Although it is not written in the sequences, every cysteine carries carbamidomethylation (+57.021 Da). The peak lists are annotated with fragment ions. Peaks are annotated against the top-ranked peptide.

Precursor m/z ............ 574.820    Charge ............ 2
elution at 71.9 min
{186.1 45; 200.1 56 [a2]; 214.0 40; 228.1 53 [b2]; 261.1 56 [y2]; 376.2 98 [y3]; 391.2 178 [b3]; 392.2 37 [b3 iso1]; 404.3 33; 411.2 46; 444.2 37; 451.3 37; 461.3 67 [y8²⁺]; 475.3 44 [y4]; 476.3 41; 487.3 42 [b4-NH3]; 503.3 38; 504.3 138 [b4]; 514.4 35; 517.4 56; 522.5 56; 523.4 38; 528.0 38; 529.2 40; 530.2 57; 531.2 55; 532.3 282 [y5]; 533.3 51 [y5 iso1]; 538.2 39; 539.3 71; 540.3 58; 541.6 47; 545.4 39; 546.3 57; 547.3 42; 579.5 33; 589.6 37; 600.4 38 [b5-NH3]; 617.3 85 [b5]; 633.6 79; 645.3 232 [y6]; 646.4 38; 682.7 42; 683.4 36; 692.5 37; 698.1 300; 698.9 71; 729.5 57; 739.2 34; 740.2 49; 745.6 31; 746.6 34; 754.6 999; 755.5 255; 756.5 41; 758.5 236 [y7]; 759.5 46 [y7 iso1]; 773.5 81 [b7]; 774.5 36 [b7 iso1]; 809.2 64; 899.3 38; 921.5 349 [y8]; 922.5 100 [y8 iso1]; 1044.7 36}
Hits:
1) NLYLIGVN[+0.9840]NK (prob. 0.60)
2) NLYLIGVNN[+0.9840]K (prob. 0.40)
The doubt is over which residue is modified.
From protein: Transcriptional regulator MraZ (mraZ, Q600Q0)
Precursor neutral mass: 1147.625 Da

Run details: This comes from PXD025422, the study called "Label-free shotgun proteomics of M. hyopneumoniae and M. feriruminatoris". Organisms in this study: Mesomycoplasma hyopneumoniae 232 and Mycoplasma feriruminatoris. Experimental condition: strain: 232; material: cells; medium: Hayflick medium without glucose with 0.5% sodium pyruvate; time: 48 h growth. Proteins were cut into peptides with trypsin. Fragment spectra were generated by CID and measured on LTQ Orbitrap Velos. Fragment m/z values are accurate only to about 0.5.